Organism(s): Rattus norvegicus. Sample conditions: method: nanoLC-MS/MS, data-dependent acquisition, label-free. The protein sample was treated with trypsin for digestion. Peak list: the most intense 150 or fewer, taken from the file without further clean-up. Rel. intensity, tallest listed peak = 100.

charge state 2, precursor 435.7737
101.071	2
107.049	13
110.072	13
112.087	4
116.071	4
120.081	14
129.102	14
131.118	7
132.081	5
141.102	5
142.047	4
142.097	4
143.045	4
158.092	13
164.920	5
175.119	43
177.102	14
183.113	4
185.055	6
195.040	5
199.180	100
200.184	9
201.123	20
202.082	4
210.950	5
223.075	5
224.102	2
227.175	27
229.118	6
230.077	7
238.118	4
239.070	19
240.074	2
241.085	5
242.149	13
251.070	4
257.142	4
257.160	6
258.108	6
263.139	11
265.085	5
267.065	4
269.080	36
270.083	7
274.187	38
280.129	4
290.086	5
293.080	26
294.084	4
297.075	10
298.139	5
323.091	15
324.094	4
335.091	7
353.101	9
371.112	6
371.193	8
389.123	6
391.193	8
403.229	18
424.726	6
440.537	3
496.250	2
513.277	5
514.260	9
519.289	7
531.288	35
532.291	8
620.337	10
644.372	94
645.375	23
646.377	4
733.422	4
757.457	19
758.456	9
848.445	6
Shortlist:
1) LLLQEVR, confident, 99%
Modified residues: none | Formula: C39H71N11O11 | Theoretical neutral mass: 869.5335 Da | Precursor error: -0.7 ppm | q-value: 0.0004
Fragment assignments:
imm Q	101.071
imm R-NH3	112.087
y1-NH3+	158.092
y1+	175.119
a2+	199.180
a2+ iso1	200.184
internal EV-CO	201.123
b2+	227.175
internal EV	229.118
internal LQ	242.149
y4-H2O++	257.142
y2-NH3+	257.160
internal QE	258.108
y2+	274.187
internal LQE	371.193
y3+	403.229
y4-H2O+	513.277
y4-NH3+	514.260
y4+	531.288
y4+ iso1	532.291
y5+	644.372
y5+ iso1	645.375
y5+ iso2	646.377
y6+	757.457
y6+ iso1	758.456